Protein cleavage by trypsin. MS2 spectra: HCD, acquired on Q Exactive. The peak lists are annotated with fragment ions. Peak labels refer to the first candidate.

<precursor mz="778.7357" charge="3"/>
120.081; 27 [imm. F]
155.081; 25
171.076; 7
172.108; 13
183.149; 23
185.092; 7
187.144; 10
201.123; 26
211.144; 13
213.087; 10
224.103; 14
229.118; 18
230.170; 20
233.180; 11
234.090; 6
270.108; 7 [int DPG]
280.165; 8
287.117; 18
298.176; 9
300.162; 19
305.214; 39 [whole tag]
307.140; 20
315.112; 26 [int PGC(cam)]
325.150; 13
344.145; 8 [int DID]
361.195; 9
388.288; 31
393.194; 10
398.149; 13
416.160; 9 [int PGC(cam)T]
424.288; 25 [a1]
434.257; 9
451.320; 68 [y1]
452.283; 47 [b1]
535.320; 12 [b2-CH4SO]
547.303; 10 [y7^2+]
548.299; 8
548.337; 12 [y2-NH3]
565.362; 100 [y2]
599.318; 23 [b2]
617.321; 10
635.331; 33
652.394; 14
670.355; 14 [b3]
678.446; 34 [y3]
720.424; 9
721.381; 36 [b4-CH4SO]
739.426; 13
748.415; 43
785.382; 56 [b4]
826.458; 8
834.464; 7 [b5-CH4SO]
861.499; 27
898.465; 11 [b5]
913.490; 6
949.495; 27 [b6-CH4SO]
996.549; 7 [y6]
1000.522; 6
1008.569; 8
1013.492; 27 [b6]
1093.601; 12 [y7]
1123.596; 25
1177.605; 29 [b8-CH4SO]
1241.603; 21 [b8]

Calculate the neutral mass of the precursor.
By the relation M = (m/z − 1.00728) × 3, M is 2333.185 Da.

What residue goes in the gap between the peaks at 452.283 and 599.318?
The difference is 147.035, which corresponds to methionine (M) with oxidation, residue mass 147.035.

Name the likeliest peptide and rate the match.
(tmtpro)-FM(ox)ADIDLDPGC(cam)TLNK(tmtpro)
Match confidence: near certain, 99%
Other contenders: none found

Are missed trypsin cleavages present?
No missed sites.

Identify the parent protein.
Threonine--tRNA ligase 1, cytoplasmic (TARS1, P26639), residues 646 to 660.